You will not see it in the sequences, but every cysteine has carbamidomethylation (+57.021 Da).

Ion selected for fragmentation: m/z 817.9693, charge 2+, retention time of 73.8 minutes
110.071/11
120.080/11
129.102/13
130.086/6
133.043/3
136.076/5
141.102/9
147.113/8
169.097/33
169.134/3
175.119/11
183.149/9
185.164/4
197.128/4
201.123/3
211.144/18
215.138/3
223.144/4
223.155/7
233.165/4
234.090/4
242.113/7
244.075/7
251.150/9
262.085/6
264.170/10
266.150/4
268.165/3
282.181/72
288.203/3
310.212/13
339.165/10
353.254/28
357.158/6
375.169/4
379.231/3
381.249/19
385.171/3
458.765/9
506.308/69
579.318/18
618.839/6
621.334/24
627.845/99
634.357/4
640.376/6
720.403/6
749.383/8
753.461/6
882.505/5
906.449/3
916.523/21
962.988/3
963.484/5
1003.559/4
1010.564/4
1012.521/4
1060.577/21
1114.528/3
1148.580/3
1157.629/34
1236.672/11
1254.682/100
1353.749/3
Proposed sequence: APLVPPGSPVVN[Deamidated]ALFR
Confidence: 0.99
Intensity explained: 79%; Cleavages seen: 11 of 15; Species: Homo sapiens; Observed mass: 1633.924 Da; Residues the ladder does not order: A1-P2, P9-V10, A13-F15
Interpreted peaks: [(120.080, "immonium F"), (141.102, "a_2"), (169.097, "b_2"), (169.134, "int. VP-CO"), (175.119, "y_1"), (183.149, "int. PL-CO"), (197.128, "int. VP"), (211.144, "int. PL"), (242.113, "int. PGS"), (264.170, "b_3-H2O"), (282.181, "b_3"), (310.212, "int. PLV"), (339.165, "int. PPGS"), (353.254, "a_4"), (381.249, "b_4"), (458.765, "y_8^2"), (506.308, "y_4"), (579.318, "y_11^2"), (618.839, "y_12-H2O^2"), (621.334, "y_5"), (627.845, "y_12^2"), (720.403, "y_6"), (916.523, "y_8"), (1003.559, "y_9"), (1060.577, "y_10"), (1157.629, "y_11"), (1236.672, "y_12-H2O"), (1254.682, "y_12"), (1353.749, "y_13")]

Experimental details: Sample origin: Homo sapiens. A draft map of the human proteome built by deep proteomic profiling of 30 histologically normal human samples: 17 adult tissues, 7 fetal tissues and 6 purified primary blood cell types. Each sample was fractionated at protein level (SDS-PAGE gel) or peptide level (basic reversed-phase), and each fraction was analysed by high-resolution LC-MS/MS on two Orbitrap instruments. Digestion: trypsin. Fragmentation used: HCD.